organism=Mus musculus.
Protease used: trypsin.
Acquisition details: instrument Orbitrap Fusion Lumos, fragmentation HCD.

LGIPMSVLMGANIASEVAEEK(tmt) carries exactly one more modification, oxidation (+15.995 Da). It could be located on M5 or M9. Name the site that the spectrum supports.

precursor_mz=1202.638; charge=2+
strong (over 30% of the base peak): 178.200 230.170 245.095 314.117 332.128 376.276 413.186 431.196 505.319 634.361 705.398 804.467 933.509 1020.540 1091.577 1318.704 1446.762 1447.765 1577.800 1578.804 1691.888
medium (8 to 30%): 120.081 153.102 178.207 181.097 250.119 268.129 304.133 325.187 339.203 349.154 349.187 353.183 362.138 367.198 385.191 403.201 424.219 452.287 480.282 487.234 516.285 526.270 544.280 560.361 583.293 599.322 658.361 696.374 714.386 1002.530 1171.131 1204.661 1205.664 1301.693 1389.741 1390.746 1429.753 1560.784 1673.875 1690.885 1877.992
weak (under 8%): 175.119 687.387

When tested against b7 at 714.386, y13 at 1577.800 and y14 at 1690.885, the placement at M5 holds and the placement at M9 does not. M5 is the site: LGIPM(ox)SVLMGANIASEVAEEK(tmt).

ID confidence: high
Identified fragments: y1 +K(tmt) 376.276, y2 +E 505.319, y3 +E 634.361, y4 +A 705.398, y5 +V 804.467, y6 +E 933.509, y7 +S 1020.540, y8 +A 1091.577, y9 +I 1204.661, y10 +N 1318.704, y11 +A 1389.741, y12 +G 1446.762, y13 +M 1577.800, y14 +L 1690.885, b7 714.386, y4-H2O 687.387, y7-H2O 1002.530, y13-NH3 1560.784, b2-H2O 153.102, b7-H2O 696.374, internal PM(ox) 245.095, internal PM(ox)S-H2O 314.117, internal PM(ox)S 332.128, internal PM(ox)SV 431.196, internal PM(ox)SVL 544.280, intact tag 230.170, y9 isotope 1205.664, y11 isotope 1390.746, y12 isotope 1447.765, y13 isotope 1578.804